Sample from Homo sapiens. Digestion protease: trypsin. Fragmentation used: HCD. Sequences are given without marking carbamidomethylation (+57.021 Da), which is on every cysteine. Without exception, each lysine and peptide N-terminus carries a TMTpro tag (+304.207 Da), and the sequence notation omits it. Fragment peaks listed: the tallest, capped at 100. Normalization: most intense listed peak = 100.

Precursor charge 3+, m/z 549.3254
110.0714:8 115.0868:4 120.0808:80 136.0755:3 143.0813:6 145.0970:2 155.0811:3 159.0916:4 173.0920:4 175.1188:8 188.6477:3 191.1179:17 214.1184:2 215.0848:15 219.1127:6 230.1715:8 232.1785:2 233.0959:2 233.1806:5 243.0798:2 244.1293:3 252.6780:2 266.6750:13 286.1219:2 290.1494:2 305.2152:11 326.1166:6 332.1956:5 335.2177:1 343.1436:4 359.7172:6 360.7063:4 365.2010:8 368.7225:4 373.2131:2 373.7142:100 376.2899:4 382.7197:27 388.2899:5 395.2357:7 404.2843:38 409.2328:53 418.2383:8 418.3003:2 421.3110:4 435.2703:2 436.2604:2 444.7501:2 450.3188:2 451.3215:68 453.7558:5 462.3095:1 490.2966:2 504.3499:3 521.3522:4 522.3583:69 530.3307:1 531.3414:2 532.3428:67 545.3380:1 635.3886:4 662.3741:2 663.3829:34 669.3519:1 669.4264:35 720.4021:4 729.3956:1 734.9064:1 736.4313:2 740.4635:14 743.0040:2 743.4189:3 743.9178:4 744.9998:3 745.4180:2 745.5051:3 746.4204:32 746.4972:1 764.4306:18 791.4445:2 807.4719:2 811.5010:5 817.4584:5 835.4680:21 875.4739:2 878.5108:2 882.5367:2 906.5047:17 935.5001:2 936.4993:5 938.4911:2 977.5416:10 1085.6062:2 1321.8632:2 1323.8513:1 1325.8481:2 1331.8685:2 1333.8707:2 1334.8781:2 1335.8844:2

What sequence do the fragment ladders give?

The precursor, m/z 549.3254 with charge state 3+, has neutral mass 1644.954 Da.

The y ladder begins at 19.018 (water plus a proton) and is read from the C-terminus:
y1 451.3215: +432.3037 = K(+304.21)
y2 522.3583: +71.0368 = A
y3 669.4264: +147.0681 = F
y4 740.4635: +71.0371 = A
y5 811.5010: +71.0375 = A
y6 882.5367: +71.0357 = A
From: last y ion; to: whole peptide (MH+); difference: 763.42 = residues not identified by this step

With a proton (1.007) as the starting point, the b ladder from the N-terminus reads:
b1 404.2843: +403.2770 = V with the terminal +304.21
b2 532.3428: +128.0585 = Q
b3 663.3829: +131.0401 = M
b4 764.4306: +101.0477 = T
b5 835.4680: +71.0374 = A
b6 906.5047: +71.0367 = A
b7 977.5416: +71.0369 = A
The whole peptide (MH+ - H2O) lies 650.41 above the last b ion, matching residues not identified by this step

VQMTAAAFAK is the matched peptide, and its calculated mass is 1644.952 Da.

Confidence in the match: high
Annotation:
y1: 451.3215
y2: 522.3583
y3: 669.4264
y3++: 335.2177
y4: 740.4635
y5: 811.5010
y6: 882.5367
b1: 404.2843
b2: 532.3428
b3: 663.3829
b4: 764.4306
b5: 835.4680
b6: 906.5047
b7: 977.5416
b4-H2O: 746.4204
b5-H2O: 817.4584
a1: 376.2899
a2: 504.3499
a3: 635.3886
a4: 736.4313
a5: 807.4719
a6: 878.5108
int(AA-CO): 115.0868
int(AA): 143.0813
int(TA-CO): 145.0970
int(TA-H2O): 155.0811
int(TA): 173.0920
int(AF-CO): 191.1179
int(AAA): 214.1184
int(MT-H2O): 215.0848
int(AF): 219.1127
int(MT): 233.0959
int(TAA): 244.1293
int(AAF): 290.1494
imm(F): 120.0808
cleaved tag: 305.2152